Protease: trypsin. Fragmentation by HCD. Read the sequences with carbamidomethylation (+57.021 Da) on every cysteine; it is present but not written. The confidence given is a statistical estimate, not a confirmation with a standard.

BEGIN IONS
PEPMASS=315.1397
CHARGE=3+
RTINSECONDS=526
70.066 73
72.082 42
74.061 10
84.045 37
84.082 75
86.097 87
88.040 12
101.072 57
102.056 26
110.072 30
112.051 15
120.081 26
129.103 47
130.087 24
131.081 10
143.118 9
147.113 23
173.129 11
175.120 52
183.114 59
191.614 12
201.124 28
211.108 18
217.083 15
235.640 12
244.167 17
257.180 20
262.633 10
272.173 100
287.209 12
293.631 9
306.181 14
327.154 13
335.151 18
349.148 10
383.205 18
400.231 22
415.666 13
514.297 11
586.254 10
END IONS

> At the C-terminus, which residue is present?
Arginine, written R.

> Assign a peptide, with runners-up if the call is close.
{"LDENHCR": "99%"}

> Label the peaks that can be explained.
Imm-E-H2O 84.045
Imm-L/I 86.097
Imm-D 88.040
Imm-E 102.056
Imm-H 110.072
y1 175.120
a2 201.124
b2-H2O 211.108
y4²⁺ 293.631
y2 335.151
y5-H2O²⁺ 349.148
y6²⁺ 415.666
y4 586.254